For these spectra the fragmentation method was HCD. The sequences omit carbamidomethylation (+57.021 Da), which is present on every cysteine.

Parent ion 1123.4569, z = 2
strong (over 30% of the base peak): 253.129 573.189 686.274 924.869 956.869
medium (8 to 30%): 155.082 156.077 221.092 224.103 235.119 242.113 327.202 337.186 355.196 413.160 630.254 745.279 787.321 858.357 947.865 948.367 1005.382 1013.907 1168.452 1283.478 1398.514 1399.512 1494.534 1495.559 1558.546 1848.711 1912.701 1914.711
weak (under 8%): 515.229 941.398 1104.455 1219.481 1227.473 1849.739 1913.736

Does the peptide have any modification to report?
Yes. To report: oxidation on M12.

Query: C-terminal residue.
Histidine (H).

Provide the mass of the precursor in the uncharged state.
2244.899 Da, where the mass equals 2 times (m/z − 1.00728).

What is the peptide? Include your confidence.
YGIPGSICDDYM[Oxidation]ATLCCPH (very strong)

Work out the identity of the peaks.
internal PG = 155.082 | y_1 = 156.077 | b_2 = 221.092 | internal PGS-H2O = 224.103 | y_2-H2O = 235.119 | internal PGS = 242.113 | y_2 = 253.129 | internal IPGS = 355.196 | y_3 = 413.160 | internal PGSIC = 515.229 | y_4 = 573.189 | internal PGSICD = 630.254 | y_5 = 686.274 | y_6 = 787.321 | y_7 = 858.357 | y_16-CH4SO++ = 924.869 | y_8-CH4SO = 941.398 | y_16-H2O++ = 947.865 | y_16-H2O++ isotope = 948.367 | y_16++ = 956.869 | y_9-CH4SO = 1104.455 | y_9 = 1168.452 | y_10-CH4SO = 1219.481 | y_10 = 1283.478 | y_11 = 1398.514 | y_11 isotope = 1399.512 | y_12-CH4SO = 1494.534 | y_12 = 1558.546

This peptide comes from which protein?
Placenta-specific gene 8 protein (PLAC8, Q9NZF1), residues 78 to 96.

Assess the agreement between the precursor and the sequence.
The calculated m/z is 1123.4547, so the error is +2.0 ppm.